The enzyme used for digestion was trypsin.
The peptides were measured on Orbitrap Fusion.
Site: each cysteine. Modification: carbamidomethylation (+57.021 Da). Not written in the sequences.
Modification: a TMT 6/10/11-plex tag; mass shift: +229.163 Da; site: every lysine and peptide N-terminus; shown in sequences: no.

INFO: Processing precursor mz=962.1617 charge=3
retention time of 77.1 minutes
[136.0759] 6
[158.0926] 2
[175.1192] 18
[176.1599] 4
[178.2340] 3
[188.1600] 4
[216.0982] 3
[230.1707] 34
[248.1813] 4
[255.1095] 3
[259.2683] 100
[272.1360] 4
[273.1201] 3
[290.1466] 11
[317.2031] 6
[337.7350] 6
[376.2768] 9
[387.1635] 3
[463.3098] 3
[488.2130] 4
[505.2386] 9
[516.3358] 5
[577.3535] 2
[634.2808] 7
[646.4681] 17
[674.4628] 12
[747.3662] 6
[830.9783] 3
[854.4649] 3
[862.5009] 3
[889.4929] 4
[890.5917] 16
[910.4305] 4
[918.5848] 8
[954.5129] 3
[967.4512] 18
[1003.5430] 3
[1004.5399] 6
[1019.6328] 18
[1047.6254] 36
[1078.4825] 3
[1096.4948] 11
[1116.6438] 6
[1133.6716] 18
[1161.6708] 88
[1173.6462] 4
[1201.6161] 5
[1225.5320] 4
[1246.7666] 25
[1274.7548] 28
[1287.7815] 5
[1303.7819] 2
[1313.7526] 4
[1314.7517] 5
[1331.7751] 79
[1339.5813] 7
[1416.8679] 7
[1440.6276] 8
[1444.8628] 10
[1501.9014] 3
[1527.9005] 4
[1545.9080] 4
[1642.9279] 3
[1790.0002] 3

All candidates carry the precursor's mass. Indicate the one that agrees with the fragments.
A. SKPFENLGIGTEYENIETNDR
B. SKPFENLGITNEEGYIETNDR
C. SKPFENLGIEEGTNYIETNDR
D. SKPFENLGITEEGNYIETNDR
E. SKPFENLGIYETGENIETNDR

B, SKPFENLGITNEEGYIETNDR.

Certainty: secure
What each peak is: 175.1192 is y1+ +R; 290.1466 is y2+ +D; 505.2386 is y4+ +TN; 634.2808 is y5+ +E; 747.3662 is y6+ +I; 910.4305 is y7+ +Y; 967.4512 is y8+ +G; 1096.4948 is y9+ +E; 1225.5320 is y10+ +E; 1339.5813 is y11+ +N; 1440.6276 is y12+ +T; 317.2031 is b1+ +S; 674.4628 is b2+ +K; 337.7350 is b2++; 918.5848 is b4+ +PF; 1047.6254 is b5+ +E; 1161.6708 is b6+ +N; 1274.7548 is b7+ +L; 1331.7751 is b8+ +G; 1444.8628 is b9+ +I; 1545.9080 is b10+ +T; 158.0926 is y1-NH3+; 272.1360 is y2-H2O+; 273.1201 is y2-NH3+; 387.1635 is y3-NH3+; 488.2130 is y4-NH3+; 1078.4825 is y9-H2O+; 1314.7517 is b8-NH3+; 1527.9005 is b10-H2O+; 1642.9279 is b11-NH3+; 646.4681 is a2+; 890.5917 is a4+; 1019.6328 is a5+; 1133.6716 is a6+; 1246.7666 is a7+; 1303.7819 is a8+; 1416.8679 is a9+; 216.0982 is internal TN; 136.0759 is imm(Y); 230.1707 is tag ion